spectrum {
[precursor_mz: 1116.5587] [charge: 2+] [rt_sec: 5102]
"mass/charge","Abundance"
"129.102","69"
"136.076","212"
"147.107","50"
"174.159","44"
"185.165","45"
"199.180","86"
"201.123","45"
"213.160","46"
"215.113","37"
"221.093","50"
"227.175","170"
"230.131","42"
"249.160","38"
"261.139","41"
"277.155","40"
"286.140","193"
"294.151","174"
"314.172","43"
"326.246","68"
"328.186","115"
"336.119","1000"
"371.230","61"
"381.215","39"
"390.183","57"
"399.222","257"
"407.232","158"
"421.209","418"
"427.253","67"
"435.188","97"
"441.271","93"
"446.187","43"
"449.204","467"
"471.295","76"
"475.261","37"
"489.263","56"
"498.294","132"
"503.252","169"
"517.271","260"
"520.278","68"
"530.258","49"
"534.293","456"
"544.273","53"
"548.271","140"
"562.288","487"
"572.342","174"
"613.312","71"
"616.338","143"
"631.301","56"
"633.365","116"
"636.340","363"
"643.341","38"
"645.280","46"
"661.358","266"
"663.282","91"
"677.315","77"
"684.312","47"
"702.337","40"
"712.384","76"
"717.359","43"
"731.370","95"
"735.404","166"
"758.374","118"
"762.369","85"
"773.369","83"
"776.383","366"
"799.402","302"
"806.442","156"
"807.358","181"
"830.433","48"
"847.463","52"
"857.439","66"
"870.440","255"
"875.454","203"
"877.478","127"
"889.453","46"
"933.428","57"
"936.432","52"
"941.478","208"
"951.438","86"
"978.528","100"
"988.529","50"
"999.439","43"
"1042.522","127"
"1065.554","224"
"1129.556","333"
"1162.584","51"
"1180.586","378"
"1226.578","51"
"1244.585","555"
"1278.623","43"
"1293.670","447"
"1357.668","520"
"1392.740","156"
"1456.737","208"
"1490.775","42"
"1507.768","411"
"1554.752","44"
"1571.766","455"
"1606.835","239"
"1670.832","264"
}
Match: YGDLLVDVIDSTAAYTQLM[+15.9949]K
Chance of being right: 99%
Competing matches: nothing close
Mods: oxidation on M19
Chemical formula: C99H158N22O34S
Monoisotopic mass: 2231.1032 Da
Precursor error: -0.1 ppm
Share of listed intensity explained: 79%
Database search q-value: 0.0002
Interpreted peaks:
294.15	y2
407.23	y3
636.34	y5
799.40	y6
870.44	y7
941.48	y8
1042.52	y9
1129.56	y10
1244.59	y11
1357.67	y12
1456.74	y13
1571.77	y14
1670.83	y15
221.09	b2
336.12	b3
449.20	b4
562.29	b5
661.36	b6
776.38	b7
875.45	b8
988.53	b9
129.10	y1-H2O
471.30	y4-CH4SO
572.34	y5-CH4SO
735.40	y6-CH4SO
806.44	y7-CH4SO
877.48	y8-CH4SO
978.53	y9-CH4SO
1065.55	y10-CH4SO
1180.59	y11-CH4SO
1226.58	y11-H2O
1293.67	y12-CH4SO
1392.74	y13-CH4SO
1507.77	y14-CH4SO
1606.84	y15-CH4SO
544.27	b5-H2O
643.34	b6-H2O
758.37	b7-H2O
857.44	b8-H2O
421.21	a4
534.29	a5
633.37	a6
847.46	a8
185.17	int LV-CO
199.18	int LL-CO
213.16	int LV
227.18	int LL
286.14	int GDL
314.17	int VDV
326.25	int LLV
328.19	int LVD
399.22	int GDLL
427.25	int LVDV
441.27	int DLLV
136.08	imm Y

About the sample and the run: Digestion of the proteins employed trypsin.